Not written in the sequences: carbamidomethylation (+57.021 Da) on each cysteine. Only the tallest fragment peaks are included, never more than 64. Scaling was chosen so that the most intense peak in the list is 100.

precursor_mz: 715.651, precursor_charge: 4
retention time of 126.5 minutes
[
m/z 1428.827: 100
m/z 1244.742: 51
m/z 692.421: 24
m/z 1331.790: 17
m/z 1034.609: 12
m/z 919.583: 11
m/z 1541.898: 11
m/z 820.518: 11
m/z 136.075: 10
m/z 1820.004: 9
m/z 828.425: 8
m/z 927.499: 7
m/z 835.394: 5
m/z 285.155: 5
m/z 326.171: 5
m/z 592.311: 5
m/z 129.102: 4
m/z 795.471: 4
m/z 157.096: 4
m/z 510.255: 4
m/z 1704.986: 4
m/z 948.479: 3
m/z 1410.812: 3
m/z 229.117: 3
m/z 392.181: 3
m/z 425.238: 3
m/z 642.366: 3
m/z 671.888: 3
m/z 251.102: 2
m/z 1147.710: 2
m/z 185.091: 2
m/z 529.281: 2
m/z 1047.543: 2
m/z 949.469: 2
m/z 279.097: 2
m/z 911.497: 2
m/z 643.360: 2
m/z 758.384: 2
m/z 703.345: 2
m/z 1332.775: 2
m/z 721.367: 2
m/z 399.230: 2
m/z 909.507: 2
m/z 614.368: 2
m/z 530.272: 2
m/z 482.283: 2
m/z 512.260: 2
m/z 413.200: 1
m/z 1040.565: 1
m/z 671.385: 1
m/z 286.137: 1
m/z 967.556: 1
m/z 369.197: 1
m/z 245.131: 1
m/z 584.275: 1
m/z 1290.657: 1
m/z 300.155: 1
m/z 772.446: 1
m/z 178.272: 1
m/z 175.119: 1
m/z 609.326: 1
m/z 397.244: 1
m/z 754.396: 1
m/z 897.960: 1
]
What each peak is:
- y(1) +R, 175.119
- y(3) +GH, 369.197
- y(4) +I, 482.283
- y(6) +PI, 692.421
- y(7) +K, 820.518
- y(8) +V, 919.583
- y(9) +D, 1034.609
- y(10) +L, 1147.710
- y(11) +P, 1244.742
- y(12) +S, 1331.790
- y(13) +P, 1428.827
- y(14) +L, 1541.898
- y(15) +Y, 1704.986
- y(16) +D, 1820.004
- b(2) +GV, 157.096
- b(3) +Q, 285.155
- b(5) +LM, 529.281
- b(6) +L, 642.366
- b(8) +DA, 828.425
- b(9) +V, 927.499
- b(10) +I, 1040.565
- y(11)-NH3^2, 614.368
- y(13)-H2O, 1410.812
- b(5)-NH3, 512.260
- a(2), 129.102
- internal PS, 185.091
- internal LD, 229.117
- internal LM, 245.131
- internal DY-CO, 251.102
- internal DY, 279.097
- internal DAV, 286.137
- internal LDA, 300.155
- internal PLD, 326.171
- internal IDY, 392.181
- internal SPLD, 413.200
- internal PLDV, 425.238
- internal PSPLD, 510.255
- internal PSPLDV, 609.326
- imm(Y), 136.075
First choice: GVQLMLDAVIDYLPSPLDVKPIIGHR
Match probability: 0.99
Modified residues: none | Elemental formula: C131H215N33O36S | Calculated mass: 2858.5728 Da | Cleavages seen: 20 of 25 | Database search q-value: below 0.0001 | Order taken from the database: G1-V2, L4-M5, D7-A8, P21-I22, G24-H25

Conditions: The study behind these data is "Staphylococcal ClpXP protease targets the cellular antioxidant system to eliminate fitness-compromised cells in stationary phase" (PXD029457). Taxon: Staphylococcus aureus. Digestion enzyme: trypsin. Spectra were acquired on Orbitrap Fusion Lumos.